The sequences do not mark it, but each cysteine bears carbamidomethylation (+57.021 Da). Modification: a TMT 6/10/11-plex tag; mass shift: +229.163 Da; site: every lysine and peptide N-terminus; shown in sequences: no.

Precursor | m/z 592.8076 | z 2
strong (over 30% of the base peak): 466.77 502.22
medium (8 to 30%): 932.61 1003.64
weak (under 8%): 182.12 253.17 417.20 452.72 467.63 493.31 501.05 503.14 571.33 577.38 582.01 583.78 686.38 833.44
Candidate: LIDDM(+15.99)VAY, probability 0.99
Modified residues: oxidation on M5
Explained intensity: 27%
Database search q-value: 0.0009
Cleavage: one end was not made by the enzyme
Stretches of unproven order: L1-D4
Fragment assignments: 182.12 = y1, 253.17 = y2, 583.78 = precursor-H2O++, 686.38 = b4, 833.44 = b5, 932.61 = b6, 1003.64 = b7

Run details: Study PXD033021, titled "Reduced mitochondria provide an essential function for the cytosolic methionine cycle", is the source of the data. Sample from Paratrimastix pyriformis. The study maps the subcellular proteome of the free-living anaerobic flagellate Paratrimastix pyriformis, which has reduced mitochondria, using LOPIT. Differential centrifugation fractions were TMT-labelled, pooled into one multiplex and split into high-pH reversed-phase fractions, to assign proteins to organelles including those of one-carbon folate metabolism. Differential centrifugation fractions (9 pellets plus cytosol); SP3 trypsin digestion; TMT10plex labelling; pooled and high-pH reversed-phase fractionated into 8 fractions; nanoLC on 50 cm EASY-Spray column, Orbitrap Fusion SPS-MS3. The sample: material: cells; tmt channels: differential centrifugation subcellular fractions (LOPIT). Digest: trypsin. Fragmentation by CID; spectra measured on Orbitrap Fusion. Fragment m/z values are accurate only to about 0.5.